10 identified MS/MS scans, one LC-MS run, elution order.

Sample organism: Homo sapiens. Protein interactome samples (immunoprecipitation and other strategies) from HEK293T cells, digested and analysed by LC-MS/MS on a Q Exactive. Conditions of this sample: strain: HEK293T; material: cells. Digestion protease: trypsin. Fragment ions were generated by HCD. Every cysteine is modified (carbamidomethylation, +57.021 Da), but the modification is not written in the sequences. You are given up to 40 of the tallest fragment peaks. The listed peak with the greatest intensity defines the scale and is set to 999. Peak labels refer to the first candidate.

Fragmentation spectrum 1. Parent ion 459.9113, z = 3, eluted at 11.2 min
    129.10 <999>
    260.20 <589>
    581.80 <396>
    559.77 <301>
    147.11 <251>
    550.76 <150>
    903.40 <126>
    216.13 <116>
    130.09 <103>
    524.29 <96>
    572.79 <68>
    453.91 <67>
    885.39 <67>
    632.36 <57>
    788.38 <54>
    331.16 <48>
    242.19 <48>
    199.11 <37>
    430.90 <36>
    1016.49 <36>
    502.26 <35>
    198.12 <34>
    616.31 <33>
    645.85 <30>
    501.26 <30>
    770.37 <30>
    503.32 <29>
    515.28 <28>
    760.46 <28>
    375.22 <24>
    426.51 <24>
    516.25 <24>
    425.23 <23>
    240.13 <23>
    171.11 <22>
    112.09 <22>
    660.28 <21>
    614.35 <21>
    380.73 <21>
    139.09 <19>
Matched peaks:
mz,ion
129.10,y1-H2O
260.20,y2
581.80,y10²⁺
559.77,b10²⁺
147.11,y1
550.76,b10-H2O²⁺
216.13,b2
130.09,y1-NH3
524.29,y9²⁺
572.79,y10-H2O²⁺
453.91,p-H2O³⁺
632.36,y5
331.16,b3
242.19,y2-H2O
199.11,b2-NH3
430.90,y11³⁺
502.26,b9²⁺
198.12,b2-H2O
616.31,b11²⁺
645.85,y11²⁺
501.26,KEKD internal
503.32,y4
515.28,y9-H2O²⁺
760.46,y6
375.22,y3
614.35,y5-H2O
380.73,y6²⁺
Best candidate: SKDGTEKEKDIK
Estimated probability: 0.99
Close rivals: none close
Modified residues: none
Monoisotopic mass: 1376.7147 Da
Species: Homo sapiens
Neutral mass: 1376.712 Da

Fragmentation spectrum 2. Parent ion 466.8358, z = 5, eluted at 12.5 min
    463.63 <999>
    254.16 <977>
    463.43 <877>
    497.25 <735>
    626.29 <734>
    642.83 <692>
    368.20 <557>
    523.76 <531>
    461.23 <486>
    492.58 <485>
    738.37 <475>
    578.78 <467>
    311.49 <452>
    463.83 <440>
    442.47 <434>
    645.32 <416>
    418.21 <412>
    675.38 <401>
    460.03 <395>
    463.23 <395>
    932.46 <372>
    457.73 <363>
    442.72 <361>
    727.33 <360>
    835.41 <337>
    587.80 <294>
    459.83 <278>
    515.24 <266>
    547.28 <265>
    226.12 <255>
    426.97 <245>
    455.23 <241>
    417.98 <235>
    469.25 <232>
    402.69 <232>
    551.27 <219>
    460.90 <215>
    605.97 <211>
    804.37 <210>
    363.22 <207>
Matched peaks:
mz,ion
463.63,p-NH3⁵⁺ 13C
254.16,b2
463.43,p-NH3⁵⁺
497.25,b4
626.29,b5
642.83,b11²⁺
368.20,b3
523.76,y8²⁺
492.58,y12³⁺
738.37,y12²⁺
578.78,b10²⁺
311.49,y7³⁺
463.83,p-NH3⁵⁺ 13C2
645.32,y10²⁺
418.21,y6²⁺
675.38,y5
463.23,p-H2O⁵⁺
932.46,y7
457.73,y7-H2O²⁺
727.33,b6
835.41,y6
587.80,y9²⁺
515.24,y8-NH3²⁺
547.28,y4
455.23,DKNP internal
469.25,a4
Best candidate: RPNEETKSVDKNPCKDREK
Estimated probability: 0.99
Close rivals: none close
Modified residues: only the fixed ones
Monoisotopic mass: 2329.1445 Da
Species: Homo sapiens
Neutral mass: 2329.143 Da

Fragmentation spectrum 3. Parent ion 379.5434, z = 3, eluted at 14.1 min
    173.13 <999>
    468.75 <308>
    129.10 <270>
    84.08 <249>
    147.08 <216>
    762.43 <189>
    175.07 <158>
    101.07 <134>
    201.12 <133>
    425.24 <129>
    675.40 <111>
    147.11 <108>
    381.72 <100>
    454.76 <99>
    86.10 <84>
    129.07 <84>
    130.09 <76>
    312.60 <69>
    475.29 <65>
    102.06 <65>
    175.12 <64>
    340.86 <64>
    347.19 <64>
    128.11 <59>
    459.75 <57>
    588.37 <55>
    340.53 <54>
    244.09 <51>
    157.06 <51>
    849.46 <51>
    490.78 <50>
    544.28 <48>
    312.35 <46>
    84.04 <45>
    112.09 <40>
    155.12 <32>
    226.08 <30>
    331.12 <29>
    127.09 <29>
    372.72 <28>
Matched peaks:
mz,ion
173.13,a2
468.75,y9²⁺
129.10,y1-H2O
84.08,immonium K-NH3
147.08,SS-CO internal
762.43,y7
175.07,SS internal
201.12,b2
425.24,y8²⁺
675.40,y6
147.11,y1
381.72,y7²⁺
86.10,immonium L/I
130.09,y1-NH3
475.29,y4
102.06,immonium E
347.19,y3
459.75,y9-H2O²⁺
588.37,y5
157.06,SS-H2O internal
849.46,y8
84.04,immonium E-H2O
372.72,y7-H2O²⁺
Best candidate: TVSSSSLKAEK
Estimated probability: 0.99
Close rivals: none close
Modified residues: none
Monoisotopic mass: 1135.6085 Da
Species: Homo sapiens
Neutral mass: 1135.608 Da

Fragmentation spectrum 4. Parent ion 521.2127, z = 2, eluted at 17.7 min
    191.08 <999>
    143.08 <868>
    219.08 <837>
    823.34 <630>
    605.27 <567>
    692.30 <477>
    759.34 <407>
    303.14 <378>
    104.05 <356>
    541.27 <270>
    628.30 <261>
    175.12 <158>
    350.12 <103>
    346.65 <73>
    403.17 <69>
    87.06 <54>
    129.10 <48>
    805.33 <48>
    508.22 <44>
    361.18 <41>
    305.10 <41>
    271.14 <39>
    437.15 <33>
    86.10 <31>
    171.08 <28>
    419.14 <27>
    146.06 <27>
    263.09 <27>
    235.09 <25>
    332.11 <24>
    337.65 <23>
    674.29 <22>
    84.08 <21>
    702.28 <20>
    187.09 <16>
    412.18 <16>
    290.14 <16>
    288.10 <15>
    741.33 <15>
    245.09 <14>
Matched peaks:
mz,ion
191.08,a2
219.08,b2
823.34,y7
605.27,y5
692.30,y6
759.34,y7-CH4SO
303.14,y5²⁺
104.05,immonium M
541.27,y5-CH4SO
628.30,y6-CH4SO
175.12,y1
350.12,b3
346.65,y6²⁺
403.17,y7-H2O²⁺
805.33,y7-H2O
508.22,y4
361.18,y3
271.14,y5-CH4SO²⁺
437.15,b4
419.14,b4-H2O
263.09,MM internal
235.09,MM-CO internal
332.11,b3-H2O
337.65,y6-H2O²⁺
674.29,y6-H2O
412.18,y7²⁺
290.14,y2
245.09,PM(ox) internal
Best candidate: SMMSPM(ox)ADR
Estimated probability: 0.99
Close rivals: none close
Modified residues: oxidation on M6
Monoisotopic mass: 1040.4089 Da
Species: Homo sapiens
Neutral mass: 1040.411 Da

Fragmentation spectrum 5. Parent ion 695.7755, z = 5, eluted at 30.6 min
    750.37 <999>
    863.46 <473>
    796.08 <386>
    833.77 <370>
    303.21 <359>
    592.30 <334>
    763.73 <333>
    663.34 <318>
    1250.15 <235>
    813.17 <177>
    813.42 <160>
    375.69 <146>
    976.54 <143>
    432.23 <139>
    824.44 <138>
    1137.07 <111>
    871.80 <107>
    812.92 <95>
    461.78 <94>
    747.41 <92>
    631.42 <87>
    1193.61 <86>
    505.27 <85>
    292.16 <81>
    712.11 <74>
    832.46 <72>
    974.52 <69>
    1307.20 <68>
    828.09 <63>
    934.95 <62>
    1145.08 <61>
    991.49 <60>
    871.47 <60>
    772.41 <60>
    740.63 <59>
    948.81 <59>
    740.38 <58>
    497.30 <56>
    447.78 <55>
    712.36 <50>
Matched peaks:
mz,ion
750.37,y7
863.46,y8
796.08,b22³⁺
833.77,b23³⁺
303.21,y2
592.30,y5
763.73,b21³⁺
663.34,y6
1250.15,b23²⁺
375.69,y7²⁺
976.54,y9
432.23,y8²⁺
871.80,b24³⁺ 13C
461.78,b8²⁺
747.41,b14²⁺
631.42,b5
1193.61,b22²⁺
505.27,y4
292.16,YK internal
832.46,b16²⁺
974.52,b18²⁺
828.09,y23³⁺
1145.08,b21²⁺
871.47,b24³⁺
948.81,y27³⁺
497.30,b9²⁺
Best candidate: ILYKLPGHAGSINEVAFHPDEPIIISASSDKR
Estimated probability: 0.90
Close rivals: none close
Modified residues: none
Monoisotopic mass: 3473.8307 Da
Species: Homo sapiens
Neutral mass: 3473.841 Da

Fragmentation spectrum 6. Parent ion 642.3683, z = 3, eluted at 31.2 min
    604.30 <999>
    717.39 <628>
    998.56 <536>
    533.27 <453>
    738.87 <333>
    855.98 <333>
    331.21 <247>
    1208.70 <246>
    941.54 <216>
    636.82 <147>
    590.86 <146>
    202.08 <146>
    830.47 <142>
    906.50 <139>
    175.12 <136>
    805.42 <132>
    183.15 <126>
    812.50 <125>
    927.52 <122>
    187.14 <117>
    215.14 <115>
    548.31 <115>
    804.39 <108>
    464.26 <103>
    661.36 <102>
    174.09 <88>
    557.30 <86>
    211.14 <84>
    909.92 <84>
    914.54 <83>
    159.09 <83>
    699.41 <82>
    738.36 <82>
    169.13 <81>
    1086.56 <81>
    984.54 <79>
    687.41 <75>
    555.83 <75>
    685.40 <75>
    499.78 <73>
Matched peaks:
mz,ion
604.30,y6
717.39,y7
998.56,b10
533.27,y5
855.98,y17²⁺
331.21,y3
1208.70,b12
941.54,b9
830.47,y8
906.50,y18²⁺
175.12,y1
183.15,PL-CO internal
812.50,b8
927.52,y9
187.14,a2
215.14,b2
548.31,b11²⁺
464.26,y9²⁺
211.14,PL internal
699.41,b7
984.54,y10
499.78,b10²⁺
Best candidate: LTSLRAGIEGPLLASDVGR
Estimated probability: 0.99
Close rivals: none close
Modified residues: none
Monoisotopic mass: 1924.0742 Da
Species: Homo sapiens
Neutral mass: 1924.083 Da

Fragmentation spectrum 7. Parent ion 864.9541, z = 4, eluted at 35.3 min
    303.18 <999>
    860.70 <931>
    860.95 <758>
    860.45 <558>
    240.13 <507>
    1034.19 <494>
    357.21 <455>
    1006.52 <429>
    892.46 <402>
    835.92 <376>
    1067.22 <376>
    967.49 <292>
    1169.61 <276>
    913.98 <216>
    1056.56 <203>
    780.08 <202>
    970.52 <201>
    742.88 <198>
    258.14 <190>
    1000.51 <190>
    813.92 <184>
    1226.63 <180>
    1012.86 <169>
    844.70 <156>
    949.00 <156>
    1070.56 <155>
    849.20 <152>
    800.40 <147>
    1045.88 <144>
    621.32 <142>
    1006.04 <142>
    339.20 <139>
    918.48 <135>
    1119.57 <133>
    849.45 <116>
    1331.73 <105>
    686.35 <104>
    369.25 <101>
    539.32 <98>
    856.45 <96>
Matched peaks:
mz,ion
303.18,y2
860.70,p-NH3⁴⁺
860.95,p-NH3⁴⁺ 13C
860.45,p-H2O⁴⁺
240.13,b2-H2O
1034.19,y27³⁺
357.21,b3
1006.52,y17²⁺
835.92,y14²⁺
1067.22,y28³⁺
967.49,y25³⁺
1169.61,y20²⁺
780.08,y20³⁺
742.88,y12²⁺
258.14,b2
1000.51,y26³⁺
1226.63,y21²⁺
949.00,y16²⁺
1070.56,y18²⁺
800.40,y13²⁺
339.20,b3-H2O
918.48,y24³⁺
1119.57,b10
686.35,y11²⁺
539.32,b5-H2O
Best candidate: EKVTVM(ox)STINPTKDLLADLIGCQRLPEDQR
Estimated probability: 0.99
Close rivals: none close
Modified residues: oxidation on M6
Monoisotopic mass: 3455.7752 Da
Species: Homo sapiens
Neutral mass: 3455.787 Da

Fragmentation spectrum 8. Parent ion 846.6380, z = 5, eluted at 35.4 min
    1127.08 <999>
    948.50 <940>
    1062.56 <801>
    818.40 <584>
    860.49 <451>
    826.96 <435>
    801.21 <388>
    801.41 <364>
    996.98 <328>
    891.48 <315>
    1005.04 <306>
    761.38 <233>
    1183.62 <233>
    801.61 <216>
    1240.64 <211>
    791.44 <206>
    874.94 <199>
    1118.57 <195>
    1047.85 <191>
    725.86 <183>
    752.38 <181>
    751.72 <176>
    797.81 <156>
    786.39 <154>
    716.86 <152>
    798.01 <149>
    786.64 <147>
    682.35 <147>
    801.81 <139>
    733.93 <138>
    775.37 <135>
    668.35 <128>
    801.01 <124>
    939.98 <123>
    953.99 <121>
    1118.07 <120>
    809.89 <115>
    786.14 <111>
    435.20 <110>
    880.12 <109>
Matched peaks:
mz,ion
1127.08,y19²⁺
948.50,y16²⁺
1062.56,y18²⁺
826.96,y14²⁺
801.21,y36⁵⁺ 13C
801.41,y36⁵⁺ 13C2
891.48,y15²⁺
1005.04,y17²⁺
1183.62,y20²⁺
801.61,y36⁵⁺ 13C3
1240.64,y21²⁺
791.44,y13²⁺
1118.57,y19-NH3²⁺
1047.85,y28³⁺
751.72,y19³⁺
733.93,y12²⁺
775.37,y6
801.01,y36⁵⁺
939.98,y16-NH3²⁺
1118.07,y19-H2O²⁺
435.20,y3
880.12,y23³⁺
Best candidate: EVPPPPKETLPDSGFSANIEDINEADLVRPLLPKDMER
Estimated probability: 0.90
Close rivals: none close
Modified residues: none
Monoisotopic mass: 4228.1362 Da
Species: Homo sapiens
Neutral mass: 4228.154 Da

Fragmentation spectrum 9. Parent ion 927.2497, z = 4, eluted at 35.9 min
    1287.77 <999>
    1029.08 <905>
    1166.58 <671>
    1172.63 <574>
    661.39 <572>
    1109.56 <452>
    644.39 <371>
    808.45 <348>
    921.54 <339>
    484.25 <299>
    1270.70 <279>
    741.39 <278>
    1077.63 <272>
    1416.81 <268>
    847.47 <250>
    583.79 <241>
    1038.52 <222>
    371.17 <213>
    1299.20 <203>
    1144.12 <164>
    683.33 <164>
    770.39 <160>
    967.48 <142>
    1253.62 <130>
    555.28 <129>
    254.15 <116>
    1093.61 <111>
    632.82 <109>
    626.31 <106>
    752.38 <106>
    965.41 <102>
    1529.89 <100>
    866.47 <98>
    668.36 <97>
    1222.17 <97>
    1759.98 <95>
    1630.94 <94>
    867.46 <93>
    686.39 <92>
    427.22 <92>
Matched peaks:
mz,ion
1287.77,y12
1029.08,y19²⁺
1166.58,b11
1172.63,y22²⁺
661.39,y6
1109.56,b10
644.39,y12²⁺
808.45,y7
921.54,y8
484.25,b4
1270.70,y24²⁺
741.39,b6
1077.63,y10
1416.81,y13
847.47,y24³⁺
583.79,b11²⁺
1038.52,b9
371.17,b3
1299.20,y25²⁺
1144.12,y21²⁺
967.48,b8
555.28,b10²⁺
254.15,GPV internal
1093.61,y20²⁺
752.38,b15-NH3²⁺
1529.89,y14
866.47,y25³⁺
1222.17,y23²⁺
1759.98,y16
1630.94,y15
686.39,y19³⁺
427.22,EPTV internal
Best candidate: NQQLKEPEAAGPVGTEPTVETLEPLGVLFPSTTKK
Estimated probability: 0.99
Close rivals: none close
Modified residues: none
Monoisotopic mass: 3704.9513 Da
Species: Homo sapiens
Neutral mass: 3704.970 Da

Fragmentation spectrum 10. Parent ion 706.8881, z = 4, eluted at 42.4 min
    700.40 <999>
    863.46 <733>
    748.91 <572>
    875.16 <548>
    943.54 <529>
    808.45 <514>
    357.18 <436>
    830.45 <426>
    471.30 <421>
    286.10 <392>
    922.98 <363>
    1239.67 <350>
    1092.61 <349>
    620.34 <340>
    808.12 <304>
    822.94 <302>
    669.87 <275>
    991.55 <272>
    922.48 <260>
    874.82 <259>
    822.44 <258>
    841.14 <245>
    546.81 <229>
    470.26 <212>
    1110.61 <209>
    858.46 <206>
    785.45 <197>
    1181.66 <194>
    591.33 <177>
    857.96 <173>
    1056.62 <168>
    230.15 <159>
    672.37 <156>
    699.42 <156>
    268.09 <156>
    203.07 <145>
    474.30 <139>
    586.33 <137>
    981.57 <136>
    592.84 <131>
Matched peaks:
mz,ion
700.40,y6
863.46,y7
748.91,y13²⁺
875.16,y23³⁺ 13C
808.45,y21³⁺ 13C
286.10,b3-H2O
922.98,y16²⁺ 13C
1239.67,y10
1092.61,y9
620.34,y10²⁺
808.12,y21³⁺
822.94,y14²⁺ 13C
669.87,y11²⁺
991.55,y8
922.48,y16²⁺
874.82,y23³⁺
822.44,y14²⁺
841.14,y22³⁺
546.81,y9²⁺
1110.61,b10
858.46,y15²⁺ 13C
785.45,b7
1181.66,b11
591.33,b11²⁺
857.96,y15²⁺
230.15,TK internal
672.37,b6
203.07,b2
474.30,y4
981.57,b9
Best candidate: DSTVLRLPVEAFSAVFTKYPESLVR
Estimated probability: 0.99
Close rivals: none close
Modified residues: none
Monoisotopic mass: 2823.5171 Da
Species: Homo sapiens
Neutral mass: 2823.523 Da